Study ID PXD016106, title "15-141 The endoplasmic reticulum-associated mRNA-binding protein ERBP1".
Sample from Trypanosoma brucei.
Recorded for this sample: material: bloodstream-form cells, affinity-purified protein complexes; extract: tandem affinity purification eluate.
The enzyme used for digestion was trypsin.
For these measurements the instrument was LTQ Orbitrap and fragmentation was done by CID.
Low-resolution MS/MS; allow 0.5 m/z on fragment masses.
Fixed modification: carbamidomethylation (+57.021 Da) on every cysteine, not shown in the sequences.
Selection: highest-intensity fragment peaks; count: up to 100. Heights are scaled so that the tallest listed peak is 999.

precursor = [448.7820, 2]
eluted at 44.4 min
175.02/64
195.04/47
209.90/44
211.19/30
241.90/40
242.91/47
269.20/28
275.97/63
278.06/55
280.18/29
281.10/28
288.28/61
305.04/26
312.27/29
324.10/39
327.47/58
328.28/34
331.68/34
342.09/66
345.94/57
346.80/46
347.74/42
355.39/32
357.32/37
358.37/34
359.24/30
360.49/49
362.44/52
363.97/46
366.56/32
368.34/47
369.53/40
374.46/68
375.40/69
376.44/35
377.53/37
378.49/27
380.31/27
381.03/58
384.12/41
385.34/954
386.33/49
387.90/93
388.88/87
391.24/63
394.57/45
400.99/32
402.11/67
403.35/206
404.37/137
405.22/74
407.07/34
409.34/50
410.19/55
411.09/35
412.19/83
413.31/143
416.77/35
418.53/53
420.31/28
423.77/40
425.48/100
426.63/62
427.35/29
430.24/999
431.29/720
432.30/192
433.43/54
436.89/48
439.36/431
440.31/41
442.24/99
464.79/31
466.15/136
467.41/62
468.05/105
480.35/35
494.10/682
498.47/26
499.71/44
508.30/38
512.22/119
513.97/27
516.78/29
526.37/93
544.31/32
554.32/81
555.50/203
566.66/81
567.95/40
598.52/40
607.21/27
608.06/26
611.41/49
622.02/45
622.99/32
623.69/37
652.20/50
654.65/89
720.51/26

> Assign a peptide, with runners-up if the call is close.
ELVGIPLR
Assignment confidence: confident

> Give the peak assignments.
288.28: y2, 385.34: y3, 386.33: y3 13C, 439.36: precursor-H2O²⁺, 498.47: y4, 512.22: b5, 555.50: y5, 654.65: y6

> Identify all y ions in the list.
y2, y3, y4, y5 and y6.

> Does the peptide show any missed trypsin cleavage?
Missed sites: 0.